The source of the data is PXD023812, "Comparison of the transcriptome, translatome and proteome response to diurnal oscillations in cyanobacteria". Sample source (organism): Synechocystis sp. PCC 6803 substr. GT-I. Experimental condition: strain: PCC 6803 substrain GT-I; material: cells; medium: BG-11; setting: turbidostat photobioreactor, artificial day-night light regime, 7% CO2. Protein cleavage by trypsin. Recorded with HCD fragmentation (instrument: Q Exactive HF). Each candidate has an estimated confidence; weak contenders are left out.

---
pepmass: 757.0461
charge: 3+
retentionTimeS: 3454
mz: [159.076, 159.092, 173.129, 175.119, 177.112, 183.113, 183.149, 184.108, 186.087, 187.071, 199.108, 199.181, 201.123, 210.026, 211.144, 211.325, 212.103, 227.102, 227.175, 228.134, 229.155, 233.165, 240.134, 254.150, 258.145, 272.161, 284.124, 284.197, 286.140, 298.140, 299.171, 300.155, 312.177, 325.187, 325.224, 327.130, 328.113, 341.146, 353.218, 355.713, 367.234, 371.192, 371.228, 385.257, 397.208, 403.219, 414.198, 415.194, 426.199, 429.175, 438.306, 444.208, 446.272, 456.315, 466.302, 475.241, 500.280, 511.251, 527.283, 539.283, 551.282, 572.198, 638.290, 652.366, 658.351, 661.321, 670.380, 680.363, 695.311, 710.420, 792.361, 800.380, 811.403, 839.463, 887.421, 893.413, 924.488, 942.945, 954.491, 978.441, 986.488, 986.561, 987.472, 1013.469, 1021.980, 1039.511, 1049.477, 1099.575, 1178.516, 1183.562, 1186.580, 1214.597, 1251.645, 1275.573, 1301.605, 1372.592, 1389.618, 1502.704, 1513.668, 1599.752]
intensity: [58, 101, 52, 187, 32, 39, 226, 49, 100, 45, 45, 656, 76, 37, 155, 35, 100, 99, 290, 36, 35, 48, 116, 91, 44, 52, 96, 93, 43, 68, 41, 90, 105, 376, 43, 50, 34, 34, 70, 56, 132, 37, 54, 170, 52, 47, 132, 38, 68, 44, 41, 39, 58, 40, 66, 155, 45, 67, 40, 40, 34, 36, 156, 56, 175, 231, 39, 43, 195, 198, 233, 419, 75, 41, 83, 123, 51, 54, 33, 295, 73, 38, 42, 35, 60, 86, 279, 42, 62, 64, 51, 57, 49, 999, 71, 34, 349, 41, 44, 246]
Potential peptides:
1) LLGTVGEPINPEAWMWYHR - 99%
Monoisotopic mass: 2268.1150 Da | Intensity explained: 73% | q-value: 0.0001 | Protein: Acetyl-coenzyme A synthetase (acsA, Q55404)
Fragment annotation: GT internal 159.076 | imm(W) 159.092 | TV-28 internal 173.129 | y1 175.119 | TV-18 internal 183.113 | PI-28 internal 183.149 | NP-28 internal 184.108 | GE internal 187.071 | EP-28 internal 199.108 | a2 199.181 | TV internal 201.123 | PI internal 211.144 | NP internal 212.103 | EP internal 227.102 | b2 227.175 | IN internal 228.134 | GTV-18 internal 240.134 | LGT-18 internal 254.150 | GTV internal 258.145 | LGT internal 272.161 | GEP internal 284.124 | b3 284.197 | VGE internal 286.140 | PEA internal 298.140 | y2 312.177 | PIN internal 325.187 | NPE internal 341.146 | b4-18 367.234 | LGTV internal 371.228 | GEPI internal 397.208 | b5-18 466.302 | y3 475.241 | PINPE internal 551.282 | y9^2 638.290 | b7-18 652.366 | y4 661.321 | b7 670.380 | y10^2 695.311 | y5 792.361 | y12^2 800.380 | y14^2 893.413 | y15^2 942.945 | y6 978.441 | y17-17^2 1013.469 | y17^2 1021.980 | y7 1049.477 | y8 1178.516 | y9 1275.573 | y10-17 1372.592 | y10 1389.618 | y11 1502.704 | y12 1599.752